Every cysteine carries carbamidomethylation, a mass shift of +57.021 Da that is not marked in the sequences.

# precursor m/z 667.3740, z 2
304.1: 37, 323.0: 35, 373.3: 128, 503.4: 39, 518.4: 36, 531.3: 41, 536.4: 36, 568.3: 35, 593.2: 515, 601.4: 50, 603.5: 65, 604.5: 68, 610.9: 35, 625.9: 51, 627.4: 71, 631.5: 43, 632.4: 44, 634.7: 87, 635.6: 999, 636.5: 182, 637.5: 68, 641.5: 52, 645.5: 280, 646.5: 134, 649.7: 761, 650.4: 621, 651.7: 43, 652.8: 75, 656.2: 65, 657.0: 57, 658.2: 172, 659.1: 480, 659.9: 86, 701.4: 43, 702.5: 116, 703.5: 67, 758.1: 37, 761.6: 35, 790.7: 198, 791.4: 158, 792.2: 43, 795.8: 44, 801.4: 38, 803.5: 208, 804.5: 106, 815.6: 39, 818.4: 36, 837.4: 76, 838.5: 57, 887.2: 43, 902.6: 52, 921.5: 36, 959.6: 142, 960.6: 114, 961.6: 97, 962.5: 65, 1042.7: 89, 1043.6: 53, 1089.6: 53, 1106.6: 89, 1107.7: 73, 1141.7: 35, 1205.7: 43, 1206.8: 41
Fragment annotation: y3 +VVR = 373.3 | y5 +LD = 601.4 | y6 +T = 702.5 | y7 +T = 803.5 | y8 +V = 902.6 | y9 +G = 959.6 | y10 +M[Oxidation] = 1106.6 | y11 +V = 1205.7 | y11++ = 603.5 | b5 = 531.3 | b6 +T = 632.4 | y10-NH3 = 1089.6 | b10-H2O = 1042.7 | b11-H2O = 1141.7 | a5 = 503.4 | precursor-H2O++ = 658.2 | y6 M+1 = 703.5 | y7 M+1 = 804.5 | y10 M+1 = 1107.7 | y11 M+1 = 1206.8
Leading candidate: KVM[Oxidation]GVTTLDVVR
How sure: 0.99
PTMs: oxidation on M3; Elemental formula: C57H104N16O18S; Monoisotopic mass: 1332.7435 Da; Mass error: -7.5 ppm; Bond coverage: 8 of 11; Precursor neutral mass: 1332.733 Da; Order taken from the database: L8-D9, V10-R12

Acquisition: The sample under study is from Chlamydomonas reinhardtii. Recorded for this sample: run type: fraction series; strain: UTEX 2337 (cell wall-less); material: whole cells; extract: nuclear extract (CelLytic PN kit); method: size exclusion fractionation (BioSep-SEC-s4000), Orbitrap Fusion; fraction: 34. For digestion, trypsin was used. Fragment tolerance: 0.5 m/z.